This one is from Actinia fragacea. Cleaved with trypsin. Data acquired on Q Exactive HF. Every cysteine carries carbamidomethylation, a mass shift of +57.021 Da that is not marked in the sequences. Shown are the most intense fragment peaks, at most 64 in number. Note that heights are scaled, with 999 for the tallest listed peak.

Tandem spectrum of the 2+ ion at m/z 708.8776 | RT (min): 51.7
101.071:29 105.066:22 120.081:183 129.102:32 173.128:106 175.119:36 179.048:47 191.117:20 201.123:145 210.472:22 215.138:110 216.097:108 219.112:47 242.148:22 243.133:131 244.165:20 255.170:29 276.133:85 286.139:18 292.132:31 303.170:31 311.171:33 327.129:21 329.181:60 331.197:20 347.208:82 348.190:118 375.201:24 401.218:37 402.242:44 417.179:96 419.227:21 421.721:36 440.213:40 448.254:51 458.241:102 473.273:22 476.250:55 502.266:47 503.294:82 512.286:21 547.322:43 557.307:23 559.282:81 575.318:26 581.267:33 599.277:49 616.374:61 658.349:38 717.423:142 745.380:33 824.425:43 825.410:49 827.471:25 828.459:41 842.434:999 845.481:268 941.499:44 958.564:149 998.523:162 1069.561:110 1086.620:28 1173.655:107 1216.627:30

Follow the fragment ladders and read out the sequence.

Taking the precursor at m/z 708.8776 with its charge of 2+, we get a neutral mass of 1415.741 Da.

The y ladder begins at 19.018 (water plus a proton) and is read from the C-terminus:
y2 244.165: +225.147 = a gap that fits K + P (order open)
y3 331.197: +87.032 = S
y5 502.266: +171.069 = a gap that fits G + N (order open)
y6 559.282: +57.016 = G
y7 658.349: +99.067 = V
y8 745.380: +87.031 = S
y9 842.434: +97.054 = P
y10 941.499: +99.065 = V
y11 998.523: +57.024 = G
y12 1069.561: +71.038 = A
y13 1216.627: +147.066 = F
End of the y ladder to MH+: 200.12 = a gap that fits L/I + S, or T + V (order open)

b series, read from the N-terminus, starting from a proton (1.007):
b2 201.123: +200.116 = a gap that fits L/I + S, or T + V (order open)
b3 348.190: +147.067 = F
b4 419.227: +71.037 = A
b5 476.250: +57.023 = G
b6 575.318: +99.068 = V

Putting the steps together: <gap 200.116>FAGVPSVG<gap 171.069>S<gap 225.147>. This is not a full sequence.

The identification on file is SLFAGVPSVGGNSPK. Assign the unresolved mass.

SL weighs 200.116, for the gap of 200.116.
GN weighs 171.064, for the gap of 171.069.
PK weighs 225.148, for the gap of 225.147.
Peptide mass: 1415.741 Da (calculated).

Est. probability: 99%
Identified fragments:
Imm-F	120.081
y1-18	129.102
a2	173.128
int(FA-28)	191.117
b2	201.123
int(FA)	219.112
y2	244.165
int(FAG)	276.133
y3	331.197
b3	348.190
int(FAGV)	375.201
b4-18	401.218
b4	419.227
y9^2	421.721
a5	448.254
b5-18	458.241
b5	476.250
y5	502.266
a6	547.322
b6-18	557.307
y6	559.282
b6	575.318
y7	658.349
y8	745.380
y9-18	824.425
y9-17	825.410
y9	842.434
y10	941.499
y11	998.523
y12	1069.561
y13	1216.627
Looks chimeric with: LESQIQTLTNLR, 2+, precursor 708.40. Ions: y1 175.119, b2 243.133, y3 402.242, y4 503.294, y5 616.374, y6 717.423, y7 845.481, y8 958.564, y9 1086.620, y10 1173.655